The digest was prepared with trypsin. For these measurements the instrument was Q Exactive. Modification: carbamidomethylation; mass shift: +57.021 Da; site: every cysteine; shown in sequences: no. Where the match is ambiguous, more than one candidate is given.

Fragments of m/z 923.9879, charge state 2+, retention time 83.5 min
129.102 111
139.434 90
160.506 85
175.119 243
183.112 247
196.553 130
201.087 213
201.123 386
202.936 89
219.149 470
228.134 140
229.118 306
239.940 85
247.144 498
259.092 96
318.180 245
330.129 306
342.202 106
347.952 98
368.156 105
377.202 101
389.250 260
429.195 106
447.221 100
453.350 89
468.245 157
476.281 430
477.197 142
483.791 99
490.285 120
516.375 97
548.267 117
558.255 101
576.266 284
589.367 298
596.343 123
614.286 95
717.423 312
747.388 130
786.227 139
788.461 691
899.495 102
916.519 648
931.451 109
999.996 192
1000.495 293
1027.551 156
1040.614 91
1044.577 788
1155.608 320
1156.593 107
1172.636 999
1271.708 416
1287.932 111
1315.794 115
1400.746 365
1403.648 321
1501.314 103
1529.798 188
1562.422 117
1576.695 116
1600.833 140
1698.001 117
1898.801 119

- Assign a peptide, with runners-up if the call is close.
  VFAEEVQQQAQLSTIR
Est. probability: 99%

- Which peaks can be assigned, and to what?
  175.119 y1, 389.250 y3, 476.281 y4, 589.367 y5, 717.423 y6, 788.461 y7, 916.519 y8, 1044.577 y9, 1172.636 y10, 1271.708 y11, 1400.746 y12, 1529.798 y13, 1600.833 y14, 247.144 b2, 318.180 b3, 447.221 b4, 576.266 b5, 931.451 b8, 899.495 y8-NH3, 1027.551 y9-NH3, 1155.608 y10-NH3, 558.255 b5-H2O, 219.149 a2, 548.267 a5, 183.112 internal-LS-H2O, 201.087 internal-AE, 201.123 internal-LS, 228.134 internal-VQ, 229.118 internal-EV, 259.092 internal-EE, 330.129 internal-AEE, 429.195 internal-AEEV, 477.197 internal-FAEE

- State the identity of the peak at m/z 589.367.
  Ion: y5. m/z: 589.367. Corresponds to the last 5 residues (LSTIR), charge 1+.

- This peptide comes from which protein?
  Eukaryotic translation initiation factor 3 subunit L (EIF3L, A0A671XK34), residues 449 to 464.

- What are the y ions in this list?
  y1, y3, y4, y5, y6, y7, y8, y9, y10, y11, y12, y13 and y14.

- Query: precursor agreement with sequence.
  We calculate m/z 923.9865, so the error is +1.5 ppm.